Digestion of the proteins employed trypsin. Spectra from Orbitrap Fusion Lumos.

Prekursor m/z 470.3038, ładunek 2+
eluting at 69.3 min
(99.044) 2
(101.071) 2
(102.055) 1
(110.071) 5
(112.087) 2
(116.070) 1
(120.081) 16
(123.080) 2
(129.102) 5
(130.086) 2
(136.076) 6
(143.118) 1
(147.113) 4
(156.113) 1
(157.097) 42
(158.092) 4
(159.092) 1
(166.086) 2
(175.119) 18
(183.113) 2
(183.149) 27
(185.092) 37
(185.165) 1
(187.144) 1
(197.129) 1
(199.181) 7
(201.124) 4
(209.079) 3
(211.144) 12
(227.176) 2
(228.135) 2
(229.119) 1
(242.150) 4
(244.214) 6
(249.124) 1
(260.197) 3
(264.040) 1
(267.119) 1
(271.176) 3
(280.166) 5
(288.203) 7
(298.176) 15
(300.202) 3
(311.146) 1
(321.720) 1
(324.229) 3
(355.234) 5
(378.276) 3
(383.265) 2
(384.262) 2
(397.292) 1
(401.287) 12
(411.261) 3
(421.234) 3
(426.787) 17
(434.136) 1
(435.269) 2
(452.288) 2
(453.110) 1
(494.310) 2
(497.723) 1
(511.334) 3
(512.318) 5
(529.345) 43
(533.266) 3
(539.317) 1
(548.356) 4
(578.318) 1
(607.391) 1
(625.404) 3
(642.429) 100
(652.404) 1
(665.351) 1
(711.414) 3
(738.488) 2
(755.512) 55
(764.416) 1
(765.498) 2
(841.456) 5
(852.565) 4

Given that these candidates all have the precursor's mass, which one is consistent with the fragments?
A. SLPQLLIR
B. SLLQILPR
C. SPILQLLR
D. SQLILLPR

C, sequence SPILQLLR.

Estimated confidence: confident, 99%
Assigned peaks:
- 101.07: immonium Q
- 112.09: immonium R-NH3
- 157.10: a2
- 158.09: y1-NH3
- 175.12: y1
- 183.15: internal PI-CO
- 185.09: b2
- 199.18: internal IL-CO
- 211.14: internal PI
- 227.18: internal IL
- 242.15: internal LQ
- 271.18: y2-NH3
- 280.17: b3-H2O
- 288.20: y2
- 298.18: b3
- 321.72: y5²⁺
- 324.23: internal PIL
- 355.23: internal ILQ
- 383.27: a4
- 384.26: y3-NH3
- 401.29: y3
- 411.26: b4
- 426.79: y7²⁺
- 452.29: internal PILQ
- 511.33: y4-H2O
- 512.32: y4-NH3
- 529.35: y4
- 539.32: b5
- 625.40: y5-NH3
- 642.43: y5
- 652.40: b6
- 738.49: y6-NH3
- 755.51: y6
- 852.57: y7